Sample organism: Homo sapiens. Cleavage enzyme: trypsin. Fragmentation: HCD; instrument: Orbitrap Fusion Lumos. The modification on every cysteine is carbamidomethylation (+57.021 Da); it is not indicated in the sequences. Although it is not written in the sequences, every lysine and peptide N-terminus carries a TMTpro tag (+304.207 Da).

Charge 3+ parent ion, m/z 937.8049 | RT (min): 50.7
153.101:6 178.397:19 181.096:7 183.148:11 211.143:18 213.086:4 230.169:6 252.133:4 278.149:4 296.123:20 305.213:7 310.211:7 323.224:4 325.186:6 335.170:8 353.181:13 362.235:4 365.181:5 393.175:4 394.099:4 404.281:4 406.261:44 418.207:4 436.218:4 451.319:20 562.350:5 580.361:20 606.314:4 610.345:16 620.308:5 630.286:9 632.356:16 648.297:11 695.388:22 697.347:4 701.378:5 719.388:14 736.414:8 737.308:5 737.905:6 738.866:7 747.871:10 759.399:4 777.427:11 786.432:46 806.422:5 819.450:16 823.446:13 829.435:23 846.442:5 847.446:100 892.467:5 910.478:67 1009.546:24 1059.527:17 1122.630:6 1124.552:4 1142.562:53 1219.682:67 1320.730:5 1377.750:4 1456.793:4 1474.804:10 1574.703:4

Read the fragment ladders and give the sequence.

Precursor m/z 937.8049, charge 3+, neutral mass 2810.393 Da.

Take water plus a proton (19.018) as the start and read the y series from the C-terminus:
y1 451.319: +432.301 = K(+304.21)
y2 580.361: +129.042 = E
y3 695.388: +115.027 = D
y4 823.446: +128.058 = Q
y5 910.478: +87.032 = S
y6 1009.546: +99.068 = V
y7 1122.630: +113.084 = L/I
y8 1219.682: +97.052 = P
y9 1320.730: +101.048 = T
y10 1377.750: +57.020 = G
y11 1474.804: +97.054 = P
Delta (MH+ - last y): 1336.60 = an unassigned stretch

b fragments, read from the N-terminus, starting with one proton (1.007):
b1 406.261: +405.254 = T with the terminal +304.21
b3 632.356: +226.095 = maybe E + P; order not shown
b4 719.388: +87.032 = S
b5 847.446: +128.058 = Q
b7 1059.527: +212.081 = maybe D + P; order not shown

From b 1059.527, y 1474.804 and the neutral mass: 278.08 = maybe D + Y, or M + M(+15.99); order not shown

That gives T<226.095>SQ<212.081><278.08>PGTPLVSQDEK; these steps do not settle the rest. Each L may be isoleucine.

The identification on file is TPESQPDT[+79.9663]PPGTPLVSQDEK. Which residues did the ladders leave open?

226.095 = PE (calculated 226.095)
212.081 = PD (calculated 212.080)
278.08 = T[+79.9663]P (calculated 278.067)
Calculated mass 2810.387 Da; observed 2810.393 Da.

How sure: secure, 99%
Annotation: {"451.32": "y1", "580.36": "y2", "695.39": "y3", "823.45": "y4", "910.48": "y5", "1009.55": "y6", "1122.63": "y7", "1219.68": "y8", "610.35": "y8^2+", "1320.73": "y9", "1377.75": "y10", "1474.80": "y11", "737.91": "y11^2+", "786.43": "y12^2+", "406.26": "b1", "632.36": "b3", "719.39": "b4", "847.45": "b5", "1059.53": "b7", "562.35": "y2-H2O", "806.42": "y4-NH3", "892.47": "y5-H2O", "1456.79": "y11-H2O", "777.43": "y12-H2O^2+", "701.38": "b4-H2O", "829.44": "b5-H2O", "1142.56": "b8-H3PO4", "1574.70": "b12-H2O", "819.45": "a5", "183.15": "internal PL-CO", "211.14": "internal PL", "213.09": "internal PD", "252.13": "internal PPG", "310.21": "internal PLV", "353.18": "internal PPGT", "394.10": "internal PDT[+79.9663]", "305.21": "tag ion"}